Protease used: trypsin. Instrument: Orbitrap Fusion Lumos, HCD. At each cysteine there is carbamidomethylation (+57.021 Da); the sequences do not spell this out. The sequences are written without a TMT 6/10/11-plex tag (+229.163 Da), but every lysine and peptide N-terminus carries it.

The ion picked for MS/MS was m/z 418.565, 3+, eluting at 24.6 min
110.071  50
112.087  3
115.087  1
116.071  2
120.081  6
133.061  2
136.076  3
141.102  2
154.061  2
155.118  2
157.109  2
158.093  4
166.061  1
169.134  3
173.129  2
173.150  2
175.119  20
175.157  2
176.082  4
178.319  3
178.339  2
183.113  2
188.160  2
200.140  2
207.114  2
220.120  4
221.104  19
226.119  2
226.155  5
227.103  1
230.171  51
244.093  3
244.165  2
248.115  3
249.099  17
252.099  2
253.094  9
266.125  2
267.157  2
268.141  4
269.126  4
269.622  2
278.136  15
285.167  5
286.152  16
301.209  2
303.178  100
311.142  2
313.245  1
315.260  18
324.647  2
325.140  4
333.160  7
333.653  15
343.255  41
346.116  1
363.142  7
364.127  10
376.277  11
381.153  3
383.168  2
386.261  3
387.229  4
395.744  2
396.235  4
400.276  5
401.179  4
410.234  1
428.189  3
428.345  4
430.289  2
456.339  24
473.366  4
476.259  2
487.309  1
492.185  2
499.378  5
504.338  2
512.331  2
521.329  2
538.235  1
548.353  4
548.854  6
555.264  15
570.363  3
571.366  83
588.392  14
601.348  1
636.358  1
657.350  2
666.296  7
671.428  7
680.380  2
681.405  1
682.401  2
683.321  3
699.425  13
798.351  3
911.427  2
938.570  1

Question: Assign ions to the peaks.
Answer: 175.119 [y1+ +R] | 303.178 [y2+ +Q] | 555.264 [y4+ +HD] | 278.136 [y4++] | 683.321 [y5+ +Q] | 798.351 [y6+ +D] | 911.427 [y7+ +L] | 343.255 [b1+ +L] | 456.339 [b2+ +L] | 571.366 [b3+ +D] | 699.425 [b4+ +Q] | 476.259 [b6++ +HD] | 157.109 [y1-H2O+] | 158.093 [y1-NH3+] | 285.167 [y2-H2O+] | 286.152 [y2-NH3+] | 401.179 [y3-NH3+] | 538.235 [y4-NH3+] | 269.622 [y4-NH3++] | 666.296 [y5-NH3+] | 333.160 [y5-H2O++] | 333.653 [y5-NH3++] | 682.401 [b4-NH3+] | 410.234 [b5-NH3++] | 315.260 [a1+] | 428.345 [a2+] | 671.428 [a4+] | 244.093 [int. DQ] | 253.094 [int. HD] | 266.125 [int. QH] | 381.153 [int. DQH] | 110.071 [immonium H] | 112.087 [immonium R-NH3] | 230.171 [intact tag]

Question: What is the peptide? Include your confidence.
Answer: LLDQHDQR [confident]

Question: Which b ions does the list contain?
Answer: b1, b2, b3, b4 and b6.

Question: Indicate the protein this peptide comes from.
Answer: Transcription initiation factor IIE subunit beta (GTF2E2, P29084), residues 154 to 161.

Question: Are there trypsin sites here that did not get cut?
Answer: None were missed.